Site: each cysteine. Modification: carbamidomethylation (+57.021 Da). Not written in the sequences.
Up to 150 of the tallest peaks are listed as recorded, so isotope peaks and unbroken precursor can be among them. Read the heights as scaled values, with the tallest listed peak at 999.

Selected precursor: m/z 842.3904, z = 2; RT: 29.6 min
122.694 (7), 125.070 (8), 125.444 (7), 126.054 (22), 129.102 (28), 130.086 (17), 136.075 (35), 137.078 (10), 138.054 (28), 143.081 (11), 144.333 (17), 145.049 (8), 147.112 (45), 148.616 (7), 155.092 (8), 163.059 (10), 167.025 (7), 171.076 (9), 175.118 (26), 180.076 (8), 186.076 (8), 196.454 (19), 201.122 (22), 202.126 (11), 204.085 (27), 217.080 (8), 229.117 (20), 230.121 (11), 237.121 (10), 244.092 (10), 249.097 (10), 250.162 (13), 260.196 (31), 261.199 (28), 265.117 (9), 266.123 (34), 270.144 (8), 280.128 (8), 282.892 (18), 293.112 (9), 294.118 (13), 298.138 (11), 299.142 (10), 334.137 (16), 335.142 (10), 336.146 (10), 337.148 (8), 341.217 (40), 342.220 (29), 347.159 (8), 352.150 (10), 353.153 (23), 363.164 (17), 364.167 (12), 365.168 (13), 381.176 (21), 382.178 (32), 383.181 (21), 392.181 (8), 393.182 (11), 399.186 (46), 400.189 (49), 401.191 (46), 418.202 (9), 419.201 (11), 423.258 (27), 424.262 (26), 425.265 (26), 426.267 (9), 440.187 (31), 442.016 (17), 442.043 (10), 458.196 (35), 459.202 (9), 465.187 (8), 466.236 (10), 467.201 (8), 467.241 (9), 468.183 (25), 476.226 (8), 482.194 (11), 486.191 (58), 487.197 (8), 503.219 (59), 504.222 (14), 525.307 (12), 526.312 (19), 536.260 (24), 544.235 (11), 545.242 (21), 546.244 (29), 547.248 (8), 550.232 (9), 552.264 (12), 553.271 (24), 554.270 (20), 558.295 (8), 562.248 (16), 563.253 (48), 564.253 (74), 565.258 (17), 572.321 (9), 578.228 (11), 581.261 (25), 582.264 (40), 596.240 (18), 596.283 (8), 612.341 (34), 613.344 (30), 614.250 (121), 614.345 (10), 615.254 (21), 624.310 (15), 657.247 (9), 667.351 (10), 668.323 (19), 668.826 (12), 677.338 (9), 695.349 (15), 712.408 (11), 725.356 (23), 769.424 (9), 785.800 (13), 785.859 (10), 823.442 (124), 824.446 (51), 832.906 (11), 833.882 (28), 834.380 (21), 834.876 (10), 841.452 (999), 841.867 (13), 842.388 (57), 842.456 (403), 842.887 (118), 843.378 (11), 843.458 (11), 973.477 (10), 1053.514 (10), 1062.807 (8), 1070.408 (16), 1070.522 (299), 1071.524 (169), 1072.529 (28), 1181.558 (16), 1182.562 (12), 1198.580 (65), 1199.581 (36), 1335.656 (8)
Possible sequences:
#1 SSSSHQPTFTASQYR [99%]
Mods: none | Error: +0.8 ppm | Intensity explained: 26% | Organism: Sparus aurata | Precursor neutral mass: 1682.766 Da | Residues whose order the peaks leave open: T8-F9, Q13-Y14
Peak annotations:
mz,ion
175.12,y1
466.24,y3
553.27,y4
624.31,y5
725.36,y6
973.48,y8
1070.52,y9
1198.58,y10
1335.66,y11
668.32,y11++
486.19,b5
614.25,b6
1181.56,y10-NH3
244.09,b3-H2O
468.18,b5-H2O
596.24,b6-H2O
458.20,a5
833.88,precursor-NH3++
842.39,precursor++
353.15,SHQ internal
440.19,SSHQ internal
136.08,Y immonium
137.08,Y immonium M+1
459.20,a5 M+1
487.20,b5 M+1
615.25,b6 M+1
668.83,y11++ M+1
834.38,precursor-NH3++ M+1
834.88,precursor-NH3++ M+2
1071.52,y9 M+1
1072.53,y9 M+2
1182.56,y10-NH3 M+1
1199.58,y10 M+1

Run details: The sample comes from Sparus aurata. Recorded for this sample: material: skin mucus; treatment: hypoxia. Proteolytic enzyme: trypsin. Instrument | Q Exactive.